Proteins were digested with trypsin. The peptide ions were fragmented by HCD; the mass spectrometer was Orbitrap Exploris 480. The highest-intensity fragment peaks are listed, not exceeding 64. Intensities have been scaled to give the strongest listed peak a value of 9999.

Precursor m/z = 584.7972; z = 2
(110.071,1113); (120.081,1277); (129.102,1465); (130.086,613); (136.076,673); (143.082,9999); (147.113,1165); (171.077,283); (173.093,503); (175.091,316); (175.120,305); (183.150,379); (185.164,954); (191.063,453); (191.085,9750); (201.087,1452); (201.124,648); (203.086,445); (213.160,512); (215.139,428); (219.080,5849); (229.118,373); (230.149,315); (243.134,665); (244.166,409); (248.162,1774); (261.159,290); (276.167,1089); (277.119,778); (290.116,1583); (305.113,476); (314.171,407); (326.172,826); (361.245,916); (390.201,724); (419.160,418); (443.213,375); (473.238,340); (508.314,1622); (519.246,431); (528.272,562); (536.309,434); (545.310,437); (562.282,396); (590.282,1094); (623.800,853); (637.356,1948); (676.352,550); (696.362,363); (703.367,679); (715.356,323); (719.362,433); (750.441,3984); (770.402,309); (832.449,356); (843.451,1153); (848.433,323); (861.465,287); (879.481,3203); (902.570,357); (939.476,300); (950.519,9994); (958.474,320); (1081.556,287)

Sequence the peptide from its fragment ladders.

With a charge of 2+, the precursor at m/z 584.7972 amounts to 1167.580 Da as a neutral molecule.

y fragments, read from the C-terminus, starting with one water and one proton (19.018):
y1 147.113: +128.095 = K
y2 248.162: +101.049 = T
y3 361.245: +113.083 = L/I
y4 508.314: +147.069 = F
y5 637.356: +129.042 = E
y6 750.441: +113.085 = L/I
y7 879.481: +129.040 = E
y8 950.519: +71.038 = A
y9 1081.556: +131.037 = M
Mass difference, last y ion to MH+: 87.03 = S

The b-ion series, read from the N-terminus, with a start of 1.007 (one proton):
b2 219.080: +218.073 = a gap that could be A + M(+15.99), or M + S
b3 290.116: +71.036 = A
b4 419.160: +129.044 = E

matched_peptide = SMAELEFITK; calculated_mass = 1167.585 Da. The masses do not tell L from I, so that choice is not read from the ladders.

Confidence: fairly confident, 90%
Ions assigned: 120.081 -> immonium F, 129.102 -> y1-H2O, 130.086 -> y1-NH3, 147.113 -> y1, 173.093 -> int. AE-CO, 175.091 -> int. MA-CO, 191.085 -> a2, 201.087 -> int. AE, 203.086 -> int. MA, 215.139 -> int. IT, 219.080 -> b2, 230.149 -> y2-H2O, 243.134 -> int. EL, 248.162 -> y2, 261.159 -> int. FI, 277.119 -> int. EF, 290.116 -> b3, 314.171 -> int. AEL, 361.245 -> y3, 390.201 -> int. LEF, 419.160 -> b4, 443.213 -> int. AELE, 508.314 -> y4, 519.246 -> int. ELEF, 637.356 -> y5, 750.441 -> y6, 861.465 -> y7-H2O, 879.481 -> y7, 950.519 -> y8, 1081.556 -> y9